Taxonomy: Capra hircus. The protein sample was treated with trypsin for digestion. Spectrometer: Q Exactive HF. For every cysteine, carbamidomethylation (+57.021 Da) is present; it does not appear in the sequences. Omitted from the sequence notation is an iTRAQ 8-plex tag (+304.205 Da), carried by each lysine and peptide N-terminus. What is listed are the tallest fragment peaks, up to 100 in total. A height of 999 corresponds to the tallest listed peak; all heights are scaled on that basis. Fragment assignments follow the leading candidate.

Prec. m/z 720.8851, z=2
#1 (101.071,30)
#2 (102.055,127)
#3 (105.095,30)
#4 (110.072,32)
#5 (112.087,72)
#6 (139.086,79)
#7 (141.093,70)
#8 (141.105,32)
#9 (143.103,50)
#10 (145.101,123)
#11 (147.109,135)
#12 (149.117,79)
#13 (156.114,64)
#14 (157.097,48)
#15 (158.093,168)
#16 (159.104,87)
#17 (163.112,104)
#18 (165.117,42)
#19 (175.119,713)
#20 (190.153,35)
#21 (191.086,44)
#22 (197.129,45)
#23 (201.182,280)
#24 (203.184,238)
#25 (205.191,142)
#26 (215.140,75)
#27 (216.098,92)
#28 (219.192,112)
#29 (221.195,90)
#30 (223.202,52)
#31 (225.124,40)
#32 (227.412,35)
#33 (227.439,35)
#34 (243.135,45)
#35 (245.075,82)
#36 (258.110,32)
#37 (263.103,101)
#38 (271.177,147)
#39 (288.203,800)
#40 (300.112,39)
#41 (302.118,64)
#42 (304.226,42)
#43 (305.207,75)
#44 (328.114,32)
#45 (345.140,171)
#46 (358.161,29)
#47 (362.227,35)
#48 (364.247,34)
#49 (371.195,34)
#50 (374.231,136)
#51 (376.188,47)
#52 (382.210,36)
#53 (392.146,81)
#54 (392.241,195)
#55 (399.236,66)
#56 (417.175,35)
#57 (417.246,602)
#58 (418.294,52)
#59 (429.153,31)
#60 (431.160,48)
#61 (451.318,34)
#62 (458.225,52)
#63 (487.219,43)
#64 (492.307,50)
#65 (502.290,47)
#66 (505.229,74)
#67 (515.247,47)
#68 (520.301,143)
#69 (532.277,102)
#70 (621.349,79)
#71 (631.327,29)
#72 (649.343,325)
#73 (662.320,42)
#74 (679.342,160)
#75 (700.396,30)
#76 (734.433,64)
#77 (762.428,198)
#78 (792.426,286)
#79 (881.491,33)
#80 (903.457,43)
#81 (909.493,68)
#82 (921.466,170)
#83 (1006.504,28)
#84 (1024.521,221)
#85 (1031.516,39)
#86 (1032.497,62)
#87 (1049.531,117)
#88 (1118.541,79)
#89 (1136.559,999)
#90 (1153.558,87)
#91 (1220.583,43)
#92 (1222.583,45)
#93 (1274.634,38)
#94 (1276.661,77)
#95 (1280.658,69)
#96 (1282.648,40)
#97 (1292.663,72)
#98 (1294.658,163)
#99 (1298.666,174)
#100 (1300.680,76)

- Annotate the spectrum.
  1136.56 = b(7)-NH3, 288.20 = y(2), 175.12 = y(1), 417.25 = y(3), 649.34 = b(3), 792.43 = y(6), 1024.52 = b(6), 762.43 = b(4), 392.24 = b(1), 921.47 = y(7), 158.09 = y(1)-NH3, 679.34 = y(5), 271.18 = y(2)-NH3, 520.30 = b(2), 102.06 = imm. E, 1049.53 = y(8), 532.28 = y(4), 263.10 = internal FD, 1153.56 = b(7), 245.08 = internal DE, 392.15 = internal FDE, 621.35 = a(3), 215.14 = internal EL-CO, 505.23 = internal ELFD, 112.09 = imm. R-NH3, 909.49 = b(5), 399.24 = y(3)-H2O, 734.43 = a(4), 1032.50 = y(8)-NH3, 492.31 = a(2), 515.25 = y(4)-NH3, 502.29 = b(2)-H2O, 376.19 = internal LFD, 243.14 = internal EL, 903.46 = y(7)-H2O, 662.32 = y(5)-NH3, 225.12 = internal EL-H2O, 1031.52 = y(8)-H2O, 364.25 = a(1), 258.11 = internal QE, 101.07 = imm. Q, 631.33 = b(3)-H2O, 358.16 = internal DEI, 1006.50 = b(6)-H2O

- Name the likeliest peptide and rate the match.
  SQELFDEIR
ID confidence: very strong, 99%
Next best: none in contention

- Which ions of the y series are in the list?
  y1, y2, y3, y4, y5, y6, y7 and y8.

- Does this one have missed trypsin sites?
  None present.

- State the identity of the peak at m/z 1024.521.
  Assignment for m/z 1024.521: b(6), i.e. the first 6 residues (SQELFD), charge 1+.